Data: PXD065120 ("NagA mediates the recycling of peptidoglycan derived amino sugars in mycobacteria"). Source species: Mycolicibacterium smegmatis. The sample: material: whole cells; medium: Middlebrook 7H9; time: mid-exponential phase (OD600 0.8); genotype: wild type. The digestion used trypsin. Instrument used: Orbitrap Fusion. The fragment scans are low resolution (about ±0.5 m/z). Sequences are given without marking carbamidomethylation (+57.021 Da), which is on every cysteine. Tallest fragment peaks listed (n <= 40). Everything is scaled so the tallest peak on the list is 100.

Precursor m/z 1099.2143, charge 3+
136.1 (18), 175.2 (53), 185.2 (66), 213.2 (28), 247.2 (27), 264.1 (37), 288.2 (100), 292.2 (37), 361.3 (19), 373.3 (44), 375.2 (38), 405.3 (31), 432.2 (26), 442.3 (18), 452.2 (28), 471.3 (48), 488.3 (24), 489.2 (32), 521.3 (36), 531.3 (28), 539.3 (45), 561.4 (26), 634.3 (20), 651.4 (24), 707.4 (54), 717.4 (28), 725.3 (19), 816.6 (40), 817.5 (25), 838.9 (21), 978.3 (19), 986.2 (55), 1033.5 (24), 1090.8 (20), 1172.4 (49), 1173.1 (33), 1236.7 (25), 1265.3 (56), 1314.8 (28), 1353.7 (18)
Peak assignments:
136.1  imm Y
175.2  y1+
264.1  a2+
288.2  y2+
292.2  b2+
405.3  b3+
488.3  b4-H2O+
651.4  b5-H2O+
816.6  y7+
817.5  y7+ M+1
986.2  y18++
1033.5  b10-NH3+
1172.4  y21++
Suggested sequence: QYLTYVGGAPFQPAVAHALNHEDGWVADLR (confidence 60%)
Observed mass: 3294.621 Da